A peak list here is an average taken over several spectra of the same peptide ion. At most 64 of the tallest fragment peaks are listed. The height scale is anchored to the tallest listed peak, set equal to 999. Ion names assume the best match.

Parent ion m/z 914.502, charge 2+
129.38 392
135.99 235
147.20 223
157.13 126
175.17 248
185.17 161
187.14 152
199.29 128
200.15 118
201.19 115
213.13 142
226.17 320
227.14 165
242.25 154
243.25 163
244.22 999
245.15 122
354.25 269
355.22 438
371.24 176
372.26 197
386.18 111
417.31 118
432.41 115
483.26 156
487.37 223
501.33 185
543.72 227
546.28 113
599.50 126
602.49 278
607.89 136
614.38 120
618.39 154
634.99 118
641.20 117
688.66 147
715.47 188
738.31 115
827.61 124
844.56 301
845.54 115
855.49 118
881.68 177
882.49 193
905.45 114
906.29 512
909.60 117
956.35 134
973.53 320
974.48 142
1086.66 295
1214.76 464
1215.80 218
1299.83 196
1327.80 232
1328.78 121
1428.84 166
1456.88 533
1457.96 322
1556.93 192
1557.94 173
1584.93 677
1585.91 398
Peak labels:
129.38 → a1+ or y1-H2O+
147.20 → y1+
226.17 → y2-H2O+
244.22 → y2+
354.25 → y3-H2O+
372.26 → y3+
483.26 → y4-H2O+
487.37 → b8++
501.33 → y4+
602.49 → b5+
607.89 → b10++
614.38 → y5+
715.47 → b6+
827.61 → b7-NH3+ or y14-H2O++
844.56 → b7+
845.54 → b7+ isotope
855.49 → y7+
905.45 → precursor-H2O++
973.53 → b8+
974.48 → b8+ isotope
1086.66 → b9+
1214.76 → b10+
1215.80 → b10+ isotope
1299.83 → a11+
1327.80 → b11+
1328.78 → b11+ isotope
1428.84 → a12+
1456.88 → b12+
1457.96 → b12+ isotope
1556.93 → a13+
1584.93 → b13+
1585.91 → b13+ isotope
Assignment: RFNAILEELQIEQPK (high)
Monoisotopic mass: 1826.9890 Da | Bond coverage: 10 of 14 | Residues whose order the peaks leave open: R1-I5

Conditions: Sample species: Zea mays. MS/MS fragmentation: HCD. Expect fragment mass errors of up to 0.5 m/z.